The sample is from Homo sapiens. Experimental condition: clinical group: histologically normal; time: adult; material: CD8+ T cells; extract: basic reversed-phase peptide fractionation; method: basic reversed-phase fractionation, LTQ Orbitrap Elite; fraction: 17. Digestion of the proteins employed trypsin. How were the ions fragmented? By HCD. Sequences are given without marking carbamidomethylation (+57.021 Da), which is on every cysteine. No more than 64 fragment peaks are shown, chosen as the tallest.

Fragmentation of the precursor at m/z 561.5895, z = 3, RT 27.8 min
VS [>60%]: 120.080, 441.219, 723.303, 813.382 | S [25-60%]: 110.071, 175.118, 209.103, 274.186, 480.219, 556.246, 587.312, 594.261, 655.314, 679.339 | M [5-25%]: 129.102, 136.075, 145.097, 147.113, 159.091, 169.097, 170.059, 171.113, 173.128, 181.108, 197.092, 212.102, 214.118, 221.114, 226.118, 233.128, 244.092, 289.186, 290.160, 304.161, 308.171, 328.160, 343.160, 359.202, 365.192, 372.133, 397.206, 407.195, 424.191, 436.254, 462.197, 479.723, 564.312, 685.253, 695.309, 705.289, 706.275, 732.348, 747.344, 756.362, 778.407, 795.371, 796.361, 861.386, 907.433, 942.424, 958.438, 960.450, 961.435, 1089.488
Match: HAVGN[Deamidated]NEFGTVDHER (fairly confident); else HAVGNN[Deamidated]EFGTVDHER (doubtful)
Positional isomers that this scan does not fully resolve.
Modifications: deamidation on N5
Molecular formula: C70H103N23O26
Error: +1.3 ppm
Intensity explained: 66%
Backbone bonds with an ion: 13 of 14
Taxon: Homo sapiens
Observed mass: 1681.747 Da
Fragment ions for the first candidate: 110.071: imm. H, 120.080: imm. F, 171.113: internal AV, 175.118: y1, 181.108: a2, 209.103: b2, 221.114: y3 2+, 244.092: internal NE, 290.160: b3-H2O, 304.161: y2, 308.171: b3, 328.160: y5 2+, 343.160: internal AVGN[Deamidated], 365.192: b4, 407.195: y7 2+, 424.191: y3-NH3, 441.219: y3, 480.219: b5, 556.246: y4, 594.261: b6, 655.314: y5, 695.309: a7, 705.289: b7-H2O, 706.275: b7-NH3, 723.303: b7, 756.362: y6, 795.371: y7-H2O, 796.361: y7-NH3, 813.382: y7, 960.450: y8, 1089.488: y9